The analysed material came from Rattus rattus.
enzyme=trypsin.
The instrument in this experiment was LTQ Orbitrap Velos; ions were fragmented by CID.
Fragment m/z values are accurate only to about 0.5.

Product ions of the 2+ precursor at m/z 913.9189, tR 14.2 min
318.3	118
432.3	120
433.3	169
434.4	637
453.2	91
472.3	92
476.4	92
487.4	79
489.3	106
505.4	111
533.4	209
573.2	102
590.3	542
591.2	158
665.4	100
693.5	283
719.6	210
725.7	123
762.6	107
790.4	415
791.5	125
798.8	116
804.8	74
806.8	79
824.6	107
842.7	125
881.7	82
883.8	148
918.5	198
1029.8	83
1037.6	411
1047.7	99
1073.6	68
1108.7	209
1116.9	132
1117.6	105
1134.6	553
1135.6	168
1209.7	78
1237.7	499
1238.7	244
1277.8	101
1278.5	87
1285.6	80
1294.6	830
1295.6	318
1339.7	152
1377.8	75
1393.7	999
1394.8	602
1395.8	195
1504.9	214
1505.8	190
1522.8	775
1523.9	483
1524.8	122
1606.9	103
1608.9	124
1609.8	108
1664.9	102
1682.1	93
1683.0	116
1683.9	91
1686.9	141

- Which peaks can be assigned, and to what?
  432.3	y3
489.3	y4
590.3	y5
719.6	y6
790.4	y7
918.5	y8
1047.7	y9
1134.6	y10
1294.6	y11
1393.7	y12
434.4	b1
533.4	b2
693.5	b3
1037.6	b6
1108.7	b7
1237.7	b8
318.3	y2-NH3
472.3	y4-NH3
1117.6	y10-NH3
762.6	b4-H2O
1377.8	b10-H2O
505.4	a2
665.4	a3
1209.7	a8
591.2	y5 isotope
791.5	y7 isotope
1135.6	y10 isotope
1238.7	b8 isotope
1295.6	y11 isotope
1394.8	y12 isotope

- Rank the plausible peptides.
  - [iTRAQ8plex]-EVC[Carbamidomethyl]SEQAETGPC[Carbamidomethyl]R, probability 99%